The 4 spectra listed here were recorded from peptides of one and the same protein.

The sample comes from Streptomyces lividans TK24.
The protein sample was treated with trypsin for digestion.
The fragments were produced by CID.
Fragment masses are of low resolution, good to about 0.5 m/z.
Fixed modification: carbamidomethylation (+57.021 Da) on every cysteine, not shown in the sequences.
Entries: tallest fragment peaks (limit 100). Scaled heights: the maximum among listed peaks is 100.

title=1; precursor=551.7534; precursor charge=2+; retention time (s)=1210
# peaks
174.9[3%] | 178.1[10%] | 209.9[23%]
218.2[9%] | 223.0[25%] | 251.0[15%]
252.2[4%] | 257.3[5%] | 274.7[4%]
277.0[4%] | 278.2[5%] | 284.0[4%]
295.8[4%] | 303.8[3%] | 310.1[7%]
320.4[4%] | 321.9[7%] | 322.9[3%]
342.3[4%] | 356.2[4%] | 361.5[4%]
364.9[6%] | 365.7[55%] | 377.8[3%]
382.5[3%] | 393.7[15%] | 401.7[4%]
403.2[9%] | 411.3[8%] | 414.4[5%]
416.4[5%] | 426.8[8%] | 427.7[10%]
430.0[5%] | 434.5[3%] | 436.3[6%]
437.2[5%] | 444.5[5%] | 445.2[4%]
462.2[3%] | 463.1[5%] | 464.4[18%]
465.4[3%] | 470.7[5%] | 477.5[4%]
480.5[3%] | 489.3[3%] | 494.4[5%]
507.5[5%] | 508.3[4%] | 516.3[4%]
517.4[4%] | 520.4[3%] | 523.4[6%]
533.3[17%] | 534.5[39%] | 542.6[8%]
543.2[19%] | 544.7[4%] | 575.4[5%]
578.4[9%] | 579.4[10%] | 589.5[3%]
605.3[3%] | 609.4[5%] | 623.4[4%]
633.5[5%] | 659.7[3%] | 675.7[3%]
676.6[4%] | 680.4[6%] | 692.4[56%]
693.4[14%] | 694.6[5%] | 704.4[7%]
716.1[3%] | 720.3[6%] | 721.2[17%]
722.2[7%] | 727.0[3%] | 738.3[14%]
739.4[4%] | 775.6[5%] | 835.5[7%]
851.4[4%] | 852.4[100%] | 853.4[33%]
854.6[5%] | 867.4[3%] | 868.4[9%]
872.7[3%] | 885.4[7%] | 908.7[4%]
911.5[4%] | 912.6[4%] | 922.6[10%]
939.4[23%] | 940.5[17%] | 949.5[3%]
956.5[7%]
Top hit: YSCNNVFAK (0.99)
Assignments: 852.4 y7; 692.4 y6; 853.4 y7 13C; 223.0 a2; 939.4 y8; 464.4 y4; 940.5 y8 13C; 721.2 b6-NH3; 251.0 b2; 693.4 y6 13C; 738.3 b6; 218.2 y2; 868.4 b7-NH3; 578.4 y5; 885.4 b7; 956.5 b8; 722.2 b6-NH3 13C; 720.3 b6-H2O; 739.4 b6 13C; 508.3 b4-NH3; 867.4 b7-H2O; 465.4 y4 13C

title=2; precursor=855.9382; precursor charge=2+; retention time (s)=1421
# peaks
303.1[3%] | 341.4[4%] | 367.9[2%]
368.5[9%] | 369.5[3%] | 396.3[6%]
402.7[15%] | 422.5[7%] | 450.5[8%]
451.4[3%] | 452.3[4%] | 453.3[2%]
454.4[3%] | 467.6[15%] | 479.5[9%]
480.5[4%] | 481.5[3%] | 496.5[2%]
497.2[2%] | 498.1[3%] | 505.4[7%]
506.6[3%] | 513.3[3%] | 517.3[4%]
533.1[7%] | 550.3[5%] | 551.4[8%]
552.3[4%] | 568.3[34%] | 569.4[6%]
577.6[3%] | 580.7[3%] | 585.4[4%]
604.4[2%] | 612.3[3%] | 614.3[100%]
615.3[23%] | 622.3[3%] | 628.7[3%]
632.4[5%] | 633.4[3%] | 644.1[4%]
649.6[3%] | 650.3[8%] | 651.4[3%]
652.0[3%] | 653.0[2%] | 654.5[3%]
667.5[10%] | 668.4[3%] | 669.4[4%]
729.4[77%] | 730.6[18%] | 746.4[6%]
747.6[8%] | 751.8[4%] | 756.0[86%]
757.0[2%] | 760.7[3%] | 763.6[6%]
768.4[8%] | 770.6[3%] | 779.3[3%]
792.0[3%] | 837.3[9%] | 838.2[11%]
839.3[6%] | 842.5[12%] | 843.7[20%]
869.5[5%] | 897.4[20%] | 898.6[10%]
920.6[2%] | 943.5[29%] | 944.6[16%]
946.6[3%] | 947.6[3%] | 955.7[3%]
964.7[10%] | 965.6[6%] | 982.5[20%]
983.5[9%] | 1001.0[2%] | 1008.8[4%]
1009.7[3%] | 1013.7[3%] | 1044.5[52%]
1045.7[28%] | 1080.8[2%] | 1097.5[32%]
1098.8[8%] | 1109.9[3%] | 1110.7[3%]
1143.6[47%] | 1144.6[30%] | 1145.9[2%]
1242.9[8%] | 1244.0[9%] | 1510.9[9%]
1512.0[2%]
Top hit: AEPGNVVTTIDPDVQR (0.99)
Assignments: 614.3 y5; 756.0 y14(2+); 729.4 y6; 1044.5 y9; 1143.6 y10; 568.3 b6; 1097.5 b11; 1144.6 y10 13C; 943.5 y8; 615.3 y5 13C; 982.5 b10; 730.6 y6 13C; 944.6 y8 13C; 842.5 y7; 667.5 b7; 983.5 b10 13C; 1510.9 y14; 650.3 b7-NH3; 768.4 b8; 551.4 b6-NH3; 569.4 b6 13C; 550.3 b6-H2O; 869.5 b9; 452.3 b5-NH3; 517.3 y4; 668.4 b7 13C; 303.1 y2; 651.4 b7-NH3 13C; 1512.0 y14 13C

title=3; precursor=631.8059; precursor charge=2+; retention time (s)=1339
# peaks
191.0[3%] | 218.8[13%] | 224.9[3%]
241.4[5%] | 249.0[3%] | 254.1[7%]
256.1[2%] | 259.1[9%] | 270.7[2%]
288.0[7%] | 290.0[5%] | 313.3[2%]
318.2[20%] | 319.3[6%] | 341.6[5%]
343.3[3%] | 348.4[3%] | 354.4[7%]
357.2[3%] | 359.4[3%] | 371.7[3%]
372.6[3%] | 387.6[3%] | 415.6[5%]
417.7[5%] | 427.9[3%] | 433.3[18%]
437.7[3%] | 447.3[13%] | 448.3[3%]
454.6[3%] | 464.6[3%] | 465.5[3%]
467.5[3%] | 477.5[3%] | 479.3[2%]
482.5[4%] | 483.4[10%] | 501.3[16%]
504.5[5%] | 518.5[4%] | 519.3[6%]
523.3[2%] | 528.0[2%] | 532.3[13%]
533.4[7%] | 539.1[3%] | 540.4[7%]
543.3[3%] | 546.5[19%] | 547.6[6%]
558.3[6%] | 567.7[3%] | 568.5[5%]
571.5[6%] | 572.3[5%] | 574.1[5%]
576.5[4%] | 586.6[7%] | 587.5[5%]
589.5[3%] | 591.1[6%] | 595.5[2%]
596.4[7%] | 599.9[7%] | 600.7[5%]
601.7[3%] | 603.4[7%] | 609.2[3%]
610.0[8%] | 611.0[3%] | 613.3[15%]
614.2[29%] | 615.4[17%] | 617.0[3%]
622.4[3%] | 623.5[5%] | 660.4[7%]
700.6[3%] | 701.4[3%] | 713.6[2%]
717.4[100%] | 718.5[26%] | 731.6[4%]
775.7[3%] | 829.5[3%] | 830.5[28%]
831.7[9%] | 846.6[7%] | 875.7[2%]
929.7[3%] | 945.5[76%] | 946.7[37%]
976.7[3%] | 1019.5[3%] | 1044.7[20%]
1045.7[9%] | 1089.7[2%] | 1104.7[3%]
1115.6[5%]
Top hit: M[+15.9949]AVDLGQDELR (0.99)
Assignments: 717.4 y6; 945.5 y8; 946.7 y8 13C; 830.5 y7; 718.5 y6 13C; 318.2 b3; 1044.7 y9; 546.5 b5; 433.3 b4; 532.3 y4; 831.7 y7 13C; 1045.7 y9 13C; 603.4 b6; 660.4 y5; 547.6 b5 13C; 1115.6 y10; 829.5 b8-NH3

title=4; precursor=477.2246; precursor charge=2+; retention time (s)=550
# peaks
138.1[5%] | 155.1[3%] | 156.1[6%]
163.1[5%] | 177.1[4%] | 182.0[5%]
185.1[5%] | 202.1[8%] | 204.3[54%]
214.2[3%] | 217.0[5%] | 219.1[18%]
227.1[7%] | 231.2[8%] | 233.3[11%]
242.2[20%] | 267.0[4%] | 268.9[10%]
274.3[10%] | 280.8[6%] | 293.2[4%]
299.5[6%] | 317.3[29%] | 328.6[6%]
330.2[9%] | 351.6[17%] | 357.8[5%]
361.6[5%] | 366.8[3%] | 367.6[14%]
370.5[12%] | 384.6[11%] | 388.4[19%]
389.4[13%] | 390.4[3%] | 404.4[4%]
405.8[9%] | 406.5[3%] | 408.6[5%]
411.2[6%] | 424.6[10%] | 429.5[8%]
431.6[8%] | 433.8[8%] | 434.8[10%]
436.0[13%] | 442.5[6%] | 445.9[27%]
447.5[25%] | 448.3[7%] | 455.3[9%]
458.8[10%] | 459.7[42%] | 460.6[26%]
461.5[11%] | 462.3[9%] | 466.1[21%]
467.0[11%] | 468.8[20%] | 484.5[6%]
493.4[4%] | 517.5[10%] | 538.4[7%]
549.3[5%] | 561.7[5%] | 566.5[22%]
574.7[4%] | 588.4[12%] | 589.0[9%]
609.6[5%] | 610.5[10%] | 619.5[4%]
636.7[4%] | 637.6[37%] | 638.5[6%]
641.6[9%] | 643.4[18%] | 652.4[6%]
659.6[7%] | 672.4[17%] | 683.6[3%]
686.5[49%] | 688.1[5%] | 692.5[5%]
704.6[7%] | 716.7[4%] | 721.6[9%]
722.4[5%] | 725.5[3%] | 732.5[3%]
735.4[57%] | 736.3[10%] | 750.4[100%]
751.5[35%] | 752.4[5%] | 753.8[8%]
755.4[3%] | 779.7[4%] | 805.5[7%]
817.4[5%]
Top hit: AM[+15.9949]M[+15.9949]EAALKG (0.98)
Assignments: 750.4 b7; 735.4 y7; 204.3 y2; 459.7 y5; 637.6 b6; 751.5 b7 13C; 317.3 y3; 388.4 y4; 219.1 b2; 588.4 y6; 736.3 y7 13C; 638.5 b6 13C; 732.5 b7-H2O

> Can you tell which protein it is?
Penicillin binding protein (SLIV_28340, A0ABM5R9F4).

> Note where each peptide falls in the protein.
AEPGNVVTTIDPDVQR (128-143), YSCNNVFAK (272-280), MAVDLGQDELR (281-291), AMMEAALKG (476-484).

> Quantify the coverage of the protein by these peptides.
45 of 484 residues, which is 9%.